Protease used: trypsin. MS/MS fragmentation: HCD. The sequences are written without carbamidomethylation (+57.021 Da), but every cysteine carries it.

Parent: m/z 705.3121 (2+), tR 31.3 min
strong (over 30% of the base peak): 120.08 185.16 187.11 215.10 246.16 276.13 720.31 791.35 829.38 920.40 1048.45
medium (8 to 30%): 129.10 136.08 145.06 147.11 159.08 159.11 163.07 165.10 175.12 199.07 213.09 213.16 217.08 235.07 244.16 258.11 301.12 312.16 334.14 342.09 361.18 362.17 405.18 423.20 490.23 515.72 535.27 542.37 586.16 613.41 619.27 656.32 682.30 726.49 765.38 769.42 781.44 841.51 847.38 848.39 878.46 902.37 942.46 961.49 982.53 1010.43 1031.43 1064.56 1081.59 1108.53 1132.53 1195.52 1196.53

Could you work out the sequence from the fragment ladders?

In neutral form, the 2+ precursor at m/z 705.3121 has a mass of 1408.610 Da.

The y-ion series, read from the C-terminus, with a start of 19.018 (water plus a proton):
y1 175.12: +156.10 = R
y2 246.16: +71.04 = A
y3 361.18: +115.02 = D
y? 720.31: +359.13 = a gap of unknown composition
y? 1048.45: +328.14 = a gap of unknown composition
y? 1195.52: +147.07 = F
Remaining mass between the last y ion and MH+: 214.10 = a gap, perhaps D + V

The b series goes from the N-terminus, and its starting value is a proton (1.007):
b2 215.10: +214.09 = a gap, perhaps D + V
b3 362.17: +147.07 = F
b4 490.23: +128.06 = Q
b5 619.27: +129.04 = E
b7 791.35: +172.08 = a gap, perhaps A + T
b8 920.40: +129.05 = E

From b 619.27, y 720.31 and the neutral mass: 71.04 = A
From b 791.35, y 720.31 and the neutral mass: 101.04 = T
From b 920.40, y 361.18 and the neutral mass: 129.04 = E

Sequence with mass gaps: <gap 214.09>FQEATEEDAR.

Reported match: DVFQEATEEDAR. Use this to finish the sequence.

DV weighs 214.095, for the gap of 214.09.
The peptide's calculated mass is 1408.611 Da.

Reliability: 0.99
Peak identities: 175.12 (y1); 246.16 (y2); 361.18 (y3); 720.31 (y6); 1048.45 (y9); 1195.52 (y10); 215.10 (b2); 362.17 (b3); 490.23 (b4); 619.27 (b5); 791.35 (b7); 920.40 (b8); 515.72 (y9-18^2); 1031.43 (b9-18); 187.11 (a2); 258.11 (int(QE)); 276.13 (int(FQ)); 405.18 (int(FQE)); 120.08 (immonium F); 1196.53 (y10 isotope)